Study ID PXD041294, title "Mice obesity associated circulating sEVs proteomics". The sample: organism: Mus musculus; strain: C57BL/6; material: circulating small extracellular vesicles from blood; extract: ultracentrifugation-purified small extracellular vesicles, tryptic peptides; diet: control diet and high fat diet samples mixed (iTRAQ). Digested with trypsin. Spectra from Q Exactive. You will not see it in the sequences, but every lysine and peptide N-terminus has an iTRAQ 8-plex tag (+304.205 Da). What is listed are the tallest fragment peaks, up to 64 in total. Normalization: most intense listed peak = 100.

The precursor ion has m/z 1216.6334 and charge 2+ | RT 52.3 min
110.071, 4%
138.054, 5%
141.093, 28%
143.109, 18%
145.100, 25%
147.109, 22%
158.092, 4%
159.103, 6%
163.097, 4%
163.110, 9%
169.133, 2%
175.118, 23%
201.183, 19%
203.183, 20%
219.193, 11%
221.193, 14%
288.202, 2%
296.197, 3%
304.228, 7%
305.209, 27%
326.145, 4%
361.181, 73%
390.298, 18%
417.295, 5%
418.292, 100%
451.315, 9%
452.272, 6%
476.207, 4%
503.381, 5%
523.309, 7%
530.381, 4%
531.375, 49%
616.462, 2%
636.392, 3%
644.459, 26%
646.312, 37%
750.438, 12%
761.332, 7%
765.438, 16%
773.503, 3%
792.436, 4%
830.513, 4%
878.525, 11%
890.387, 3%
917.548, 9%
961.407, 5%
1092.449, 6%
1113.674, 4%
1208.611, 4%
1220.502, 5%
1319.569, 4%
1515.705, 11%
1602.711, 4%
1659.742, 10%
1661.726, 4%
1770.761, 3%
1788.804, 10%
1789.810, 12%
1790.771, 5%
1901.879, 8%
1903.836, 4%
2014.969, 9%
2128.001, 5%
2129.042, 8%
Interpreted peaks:
- 175.118: y1
- 361.181: y3
- 476.207: y4
- 646.312: y6
- 761.332: y7
- 890.387: y8
- 961.407: y9
- 1092.449: y10
- 1220.502: y11
- 1319.569: y12
- 1515.705: y14
- 1602.711: y15
- 1659.742: y16
- 1788.804: y17
- 1901.879: y18
- 2014.969: y19
- 418.292: b1
- 531.375: b2
- 644.459: b3
- 773.503: b4
- 830.513: b5
- 917.548: b6
- 1113.674: b8
- 158.092: y1-NH3
- 1770.761: y17-H2O
- 390.298: a1
- 503.381: a2
- 616.462: a3
- 296.197: int(PVV)
- 305.209: cleaved tag
- 1789.810: y17 iso1
Putative peptide: IILQ[Deamidated]GSPVVQMAEDAVDGER, confident
Formula: C97[13C]7H174N27[15N]O36S; Theoretical neutral mass: 2431.2571 Da; Precursor mass error: -2.0 ppm; Intensity explained: 61%; Backbone bonds with an ion: 16 of 19; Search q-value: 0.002; Precursor neutral mass: 2431.252 Da